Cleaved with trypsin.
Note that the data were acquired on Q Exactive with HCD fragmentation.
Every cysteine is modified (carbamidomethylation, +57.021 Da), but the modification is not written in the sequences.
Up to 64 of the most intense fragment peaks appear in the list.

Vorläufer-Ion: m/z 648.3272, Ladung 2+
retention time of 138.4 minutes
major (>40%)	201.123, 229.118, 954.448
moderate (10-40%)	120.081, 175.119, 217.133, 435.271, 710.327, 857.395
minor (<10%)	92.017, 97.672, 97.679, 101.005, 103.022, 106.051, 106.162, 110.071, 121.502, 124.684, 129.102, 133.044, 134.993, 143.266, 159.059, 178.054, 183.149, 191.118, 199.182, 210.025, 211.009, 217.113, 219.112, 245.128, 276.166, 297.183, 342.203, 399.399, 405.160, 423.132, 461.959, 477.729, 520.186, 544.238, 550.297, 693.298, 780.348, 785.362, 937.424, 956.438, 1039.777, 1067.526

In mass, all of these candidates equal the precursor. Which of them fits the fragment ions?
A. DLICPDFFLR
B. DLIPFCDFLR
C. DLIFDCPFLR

B, sequence DLIPFCDFLR. Matched b and y ions stand at 7 for A, 10 for B and 7 for C.

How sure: 0.99
Ion assignments:
120.081,Imm-F
133.044,Imm-C(cam)
175.119,y1
201.123,a2
217.133,int. PF-CO
229.118,b2
245.128,int. PF
342.203,b3
405.160,int. PFC
423.132,int. FCD
435.271,y3
477.729,y7(2+)
520.186,int. PFCD
550.297,y4
693.298,y5-NH3
710.327,y5
857.395,y6
937.424,y7-NH3
954.448,y7
1067.526,y8